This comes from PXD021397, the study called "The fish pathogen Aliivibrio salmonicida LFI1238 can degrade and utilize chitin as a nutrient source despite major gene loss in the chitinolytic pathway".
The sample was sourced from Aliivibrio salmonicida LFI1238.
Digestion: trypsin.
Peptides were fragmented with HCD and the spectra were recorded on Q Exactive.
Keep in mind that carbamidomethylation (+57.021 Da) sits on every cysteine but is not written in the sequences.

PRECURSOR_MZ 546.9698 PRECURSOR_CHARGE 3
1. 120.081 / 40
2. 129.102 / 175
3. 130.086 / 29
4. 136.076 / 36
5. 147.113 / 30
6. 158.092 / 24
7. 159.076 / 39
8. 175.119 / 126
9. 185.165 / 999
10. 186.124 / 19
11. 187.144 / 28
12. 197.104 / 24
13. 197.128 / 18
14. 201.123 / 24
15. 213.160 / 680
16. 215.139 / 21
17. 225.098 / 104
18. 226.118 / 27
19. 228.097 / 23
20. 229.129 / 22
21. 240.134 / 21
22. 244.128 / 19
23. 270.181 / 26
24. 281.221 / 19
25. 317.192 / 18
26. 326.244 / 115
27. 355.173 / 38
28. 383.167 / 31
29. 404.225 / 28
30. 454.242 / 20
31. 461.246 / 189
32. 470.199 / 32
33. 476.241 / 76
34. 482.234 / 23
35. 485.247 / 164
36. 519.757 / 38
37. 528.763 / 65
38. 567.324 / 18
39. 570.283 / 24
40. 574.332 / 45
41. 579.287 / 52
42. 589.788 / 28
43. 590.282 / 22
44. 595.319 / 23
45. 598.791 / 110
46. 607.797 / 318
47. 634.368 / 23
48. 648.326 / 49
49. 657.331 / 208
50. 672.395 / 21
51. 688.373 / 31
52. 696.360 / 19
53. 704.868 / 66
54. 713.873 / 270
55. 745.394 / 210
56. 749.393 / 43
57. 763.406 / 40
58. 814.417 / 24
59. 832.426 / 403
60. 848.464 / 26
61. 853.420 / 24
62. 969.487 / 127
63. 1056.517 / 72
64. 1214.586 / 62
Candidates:
1) IVLVGTSHSGNIGSAAR - firm
Modified residues: none
Chemical formula: C69H119N23O23
Calculated monoisotopic mass: 1637.8849 Da
Matched intensity: 85%
Backbone bonds with an ion: 15 of 16
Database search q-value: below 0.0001
Protein match: tRNA (cytidine/uridine-2'-O-)-methyltransferase TrmJ (yfhQ, B6EGX3)
Position in protein: 7-23
Measured neutral mass: 1637.888 Da
Order not shown by the fragments: none
Annotated peaks: 158.092 y1-17, 159.076 internal-GT, 175.119 y1, 185.165 a2, 197.104 internal-SH-28, 213.160 b2, 225.098 internal-SH, 229.129 y2-17, 270.181 internal-LVG, 317.192 y3, 326.244 b3, 383.167 internal-GTSH, 404.225 y4, 461.246 y5, 476.241 y10-18^2+, 485.247 y10^2+, 519.757 y11-18^2+, 528.763 y11^2+, 570.283 y12-18^2+, 574.332 y6, 579.287 y12^2+, 598.791 y13-18^2+, 607.797 y13^2+, 648.326 y14-18^2+, 657.331 y14^2+, 688.373 y7, 704.868 y15-18^2+, 713.873 y15^2+, 745.394 y8, 763.406 y16^2+, 814.417 y9-18, 832.426 y9, 969.487 y10, 1056.517 y11, 1214.586 y13